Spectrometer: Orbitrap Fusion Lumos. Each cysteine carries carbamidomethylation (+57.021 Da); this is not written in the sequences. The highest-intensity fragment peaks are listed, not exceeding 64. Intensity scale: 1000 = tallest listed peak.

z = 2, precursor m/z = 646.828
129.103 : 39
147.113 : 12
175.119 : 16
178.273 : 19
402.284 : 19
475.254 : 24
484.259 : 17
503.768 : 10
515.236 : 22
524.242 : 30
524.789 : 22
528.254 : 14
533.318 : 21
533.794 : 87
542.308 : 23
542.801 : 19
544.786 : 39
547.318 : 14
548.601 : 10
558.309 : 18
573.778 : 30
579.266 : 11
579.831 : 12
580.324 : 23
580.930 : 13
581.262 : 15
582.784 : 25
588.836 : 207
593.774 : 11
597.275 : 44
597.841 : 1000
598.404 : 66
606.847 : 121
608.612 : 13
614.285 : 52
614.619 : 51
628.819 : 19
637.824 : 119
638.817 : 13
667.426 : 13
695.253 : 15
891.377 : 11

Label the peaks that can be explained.
597.841 (precursor-H3PO4(2+)) | 637.824 (precursor-H2O(2+)) | 598.404 (y5) | 597.275 (b5-H3PO4) | 129.103 (y1-H2O) | 524.242 (b8(2+)) | 573.778 (b9(2+)) | 475.254 (b8-H3PO4(2+)) | 524.789 (b9-H3PO4(2+)) | 515.236 (b8-H2O(2+)) | 533.318 (y9-H3PO4(2+)) | 402.284 (y3) | 695.253 (b5) | 528.254 (b4) | 667.426 (y6-H3PO4) | 147.113 (y1) | 891.377 (b7)

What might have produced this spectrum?
- ENQRS[+79.9663]PVRVK (confidence 0.99)

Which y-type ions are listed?
y1, y3 and y5.

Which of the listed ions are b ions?
b4, b5, b7, b8 and b9.

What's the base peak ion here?
That peak, m/z 597.841, is precursor-H3PO4(2+): the whole peptide after loss of phosphoric acid.

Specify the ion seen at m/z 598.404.
m/z 598.404, ion y5, the last 5 residues (PVRVK), charge 1+.